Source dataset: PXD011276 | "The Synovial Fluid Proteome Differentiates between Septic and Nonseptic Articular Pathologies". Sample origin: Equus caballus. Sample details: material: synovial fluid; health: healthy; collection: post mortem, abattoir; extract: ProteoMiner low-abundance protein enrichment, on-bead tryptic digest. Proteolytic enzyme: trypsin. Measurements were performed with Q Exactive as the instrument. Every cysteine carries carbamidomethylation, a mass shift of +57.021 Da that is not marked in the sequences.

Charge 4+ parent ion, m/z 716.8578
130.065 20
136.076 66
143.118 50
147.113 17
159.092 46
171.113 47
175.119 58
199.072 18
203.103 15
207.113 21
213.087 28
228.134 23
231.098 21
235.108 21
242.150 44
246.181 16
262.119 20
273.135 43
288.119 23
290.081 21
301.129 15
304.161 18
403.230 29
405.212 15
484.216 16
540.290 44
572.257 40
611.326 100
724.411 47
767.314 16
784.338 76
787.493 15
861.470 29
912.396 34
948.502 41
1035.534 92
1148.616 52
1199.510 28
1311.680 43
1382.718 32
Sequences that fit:
  NWRDPDQTEGLGLAYLSSHIAHVER, 99%
Modified residues: none
Elemental formula: C125H190N38O40
Monoisotopic mass: 2863.4002 Da
Precursor error: +0.7 ppm
Matched intensity: 91%
Cleavages seen: 17 of 24
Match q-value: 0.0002
Protein: Gelsolin (GSN, Q28372)
Residues: 344-368
Taxon: Equus caballus
Precursor neutral mass: 2863.402 Da
Peak annotations: 136.076 = imm Y | 143.118 = GL-CO internal | 159.092 = imm W | 171.113 = GL internal | 175.119 = y1 | 203.103 = TE-CO internal | 207.113 = AY-CO internal | 213.087 = DP internal | 228.134 = GLG internal | 231.098 = TE internal | 235.108 = AY internal | 242.150 = GLA internal | 273.135 = a2 | 288.119 = TEG internal | 301.129 = b2 | 304.161 = y2 | 403.230 = y3 | 405.212 = GLAY internal | 484.216 = RDPD internal | 540.290 = y4 | 572.257 = b4 | 611.326 = y5 | 724.411 = y6 | 767.314 = b6-NH3 | 784.338 = b6 | 861.470 = y7 | 912.396 = b7 | 948.502 = y8 | 1035.534 = y9 | 1148.616 = y10 | 1199.510 = b10 | 1311.680 = y11 | 1382.718 = y12